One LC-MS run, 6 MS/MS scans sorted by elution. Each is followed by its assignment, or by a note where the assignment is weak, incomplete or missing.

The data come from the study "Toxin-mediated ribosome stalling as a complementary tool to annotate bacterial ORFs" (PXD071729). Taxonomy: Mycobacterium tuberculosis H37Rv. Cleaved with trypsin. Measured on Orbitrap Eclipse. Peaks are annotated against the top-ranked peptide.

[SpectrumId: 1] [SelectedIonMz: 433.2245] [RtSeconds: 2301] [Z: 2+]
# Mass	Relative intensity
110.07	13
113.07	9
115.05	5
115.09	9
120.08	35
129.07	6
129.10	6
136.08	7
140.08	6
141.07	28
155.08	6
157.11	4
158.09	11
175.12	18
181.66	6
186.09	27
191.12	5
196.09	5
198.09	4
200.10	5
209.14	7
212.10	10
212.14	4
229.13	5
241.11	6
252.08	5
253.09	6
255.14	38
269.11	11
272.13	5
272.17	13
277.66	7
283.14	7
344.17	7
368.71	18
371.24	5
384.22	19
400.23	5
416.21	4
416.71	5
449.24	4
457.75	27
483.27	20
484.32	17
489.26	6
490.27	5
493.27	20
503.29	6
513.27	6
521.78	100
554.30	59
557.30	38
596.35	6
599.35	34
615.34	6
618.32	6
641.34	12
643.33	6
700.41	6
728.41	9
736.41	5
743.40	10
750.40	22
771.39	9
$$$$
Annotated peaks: nothing assigned
Likeliest peptide: unassigned

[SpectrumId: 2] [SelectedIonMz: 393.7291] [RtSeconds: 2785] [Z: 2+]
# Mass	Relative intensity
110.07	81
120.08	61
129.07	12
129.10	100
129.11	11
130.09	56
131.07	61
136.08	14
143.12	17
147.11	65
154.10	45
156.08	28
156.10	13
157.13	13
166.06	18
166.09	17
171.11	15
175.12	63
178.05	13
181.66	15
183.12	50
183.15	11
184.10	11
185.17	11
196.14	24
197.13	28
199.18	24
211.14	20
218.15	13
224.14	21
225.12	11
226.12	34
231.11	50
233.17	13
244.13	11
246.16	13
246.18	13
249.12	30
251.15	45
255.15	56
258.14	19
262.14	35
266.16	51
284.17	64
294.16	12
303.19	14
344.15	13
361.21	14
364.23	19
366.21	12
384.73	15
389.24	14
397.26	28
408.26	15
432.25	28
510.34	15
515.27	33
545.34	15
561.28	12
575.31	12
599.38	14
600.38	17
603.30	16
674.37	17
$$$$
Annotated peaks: nothing assigned
Likeliest peptide: no peptide assigned

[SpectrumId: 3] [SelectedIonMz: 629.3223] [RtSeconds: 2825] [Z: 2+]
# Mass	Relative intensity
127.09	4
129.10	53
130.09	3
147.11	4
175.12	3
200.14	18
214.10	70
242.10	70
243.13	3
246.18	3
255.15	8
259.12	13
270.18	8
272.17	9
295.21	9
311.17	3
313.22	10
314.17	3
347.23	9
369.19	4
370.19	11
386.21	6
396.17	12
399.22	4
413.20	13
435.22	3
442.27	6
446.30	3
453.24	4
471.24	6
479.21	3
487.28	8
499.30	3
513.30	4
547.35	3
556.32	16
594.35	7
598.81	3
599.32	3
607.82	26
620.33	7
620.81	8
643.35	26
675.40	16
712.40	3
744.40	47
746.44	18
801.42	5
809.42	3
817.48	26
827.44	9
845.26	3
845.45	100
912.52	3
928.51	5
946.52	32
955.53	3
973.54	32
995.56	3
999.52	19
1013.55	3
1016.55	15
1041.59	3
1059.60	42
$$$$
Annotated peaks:
y1 175.12
y2-NH3 255.15
y2 272.17
precursor-H2O 2+ 620.33
precursor-NH3 2+ 620.81
y6 744.40
Likeliest peptide: VTSPERGC[Carbamidomethyl]VPR
Certainty: 25%
Could also be: none of these (prob. 75%)
Likely also present: AKLEAAGATVTVK, 2+, precursor 629.87. Ions: y1 147.11, b2 200.14, y2 246.18, b3 313.22, y3 347.23, b4 442.27, y4 446.30, b5 513.30, y5 547.35, y7 675.40, b8 712.40, y8 746.44, y9 817.48, b10 912.52, y10 946.52, y11 1059.60

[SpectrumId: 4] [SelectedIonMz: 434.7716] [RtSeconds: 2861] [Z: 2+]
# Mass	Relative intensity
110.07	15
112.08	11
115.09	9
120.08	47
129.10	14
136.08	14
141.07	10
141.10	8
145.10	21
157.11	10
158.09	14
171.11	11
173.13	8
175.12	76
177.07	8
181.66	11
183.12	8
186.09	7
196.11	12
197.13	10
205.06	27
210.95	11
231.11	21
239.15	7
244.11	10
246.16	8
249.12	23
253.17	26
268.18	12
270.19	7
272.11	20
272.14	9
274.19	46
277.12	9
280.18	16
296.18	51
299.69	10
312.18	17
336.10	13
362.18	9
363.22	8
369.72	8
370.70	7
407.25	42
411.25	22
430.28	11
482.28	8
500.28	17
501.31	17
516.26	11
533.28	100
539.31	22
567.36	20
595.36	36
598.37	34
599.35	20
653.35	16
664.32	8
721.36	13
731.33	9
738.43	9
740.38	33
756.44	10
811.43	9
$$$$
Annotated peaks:
y1-H2O 157.11
y1-NH3 158.09
y1 175.12
b2-NH3 253.17
b2 270.19
y2 274.19
y6-NH3 2+ 369.72
y4 500.28
a5 567.36
b5 595.36
y5 599.35
y6-NH3 738.43
Likeliest peptide: IRVPEVR
Certainty: 55%
Could also be: none of these (prob. 45%)
Likely also present: EFLTASNGAVHR, 3+, precursor 434.56. Ions: b2 277.12, y2 312.18, y3 411.25, y5 539.31, y6 653.35, y7 740.38

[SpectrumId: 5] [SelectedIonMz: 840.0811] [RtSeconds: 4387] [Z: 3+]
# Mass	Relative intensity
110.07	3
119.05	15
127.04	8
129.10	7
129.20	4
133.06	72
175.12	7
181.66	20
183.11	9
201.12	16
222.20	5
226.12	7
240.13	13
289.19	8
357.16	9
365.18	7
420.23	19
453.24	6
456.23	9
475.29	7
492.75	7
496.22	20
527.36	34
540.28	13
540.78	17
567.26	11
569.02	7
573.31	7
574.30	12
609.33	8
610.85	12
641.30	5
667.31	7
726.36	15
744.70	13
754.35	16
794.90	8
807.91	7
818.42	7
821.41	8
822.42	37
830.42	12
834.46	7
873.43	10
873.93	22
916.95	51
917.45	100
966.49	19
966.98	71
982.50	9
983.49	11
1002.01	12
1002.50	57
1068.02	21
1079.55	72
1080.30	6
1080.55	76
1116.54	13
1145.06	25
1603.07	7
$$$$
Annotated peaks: nothing assigned
Likeliest peptide: no reliable match

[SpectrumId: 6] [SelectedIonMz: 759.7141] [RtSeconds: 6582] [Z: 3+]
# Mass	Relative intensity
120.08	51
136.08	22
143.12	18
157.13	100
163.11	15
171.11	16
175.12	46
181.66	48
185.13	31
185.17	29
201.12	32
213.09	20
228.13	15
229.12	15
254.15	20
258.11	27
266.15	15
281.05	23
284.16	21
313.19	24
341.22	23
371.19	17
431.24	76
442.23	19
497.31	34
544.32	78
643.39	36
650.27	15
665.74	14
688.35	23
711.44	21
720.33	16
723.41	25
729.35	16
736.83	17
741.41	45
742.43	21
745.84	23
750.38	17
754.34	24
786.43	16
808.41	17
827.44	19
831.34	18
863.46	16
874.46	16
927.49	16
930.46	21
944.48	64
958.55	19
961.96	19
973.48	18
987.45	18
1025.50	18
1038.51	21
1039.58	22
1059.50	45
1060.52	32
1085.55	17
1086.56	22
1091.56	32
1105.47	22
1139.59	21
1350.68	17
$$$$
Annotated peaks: nothing assigned
Likeliest peptide: no confident match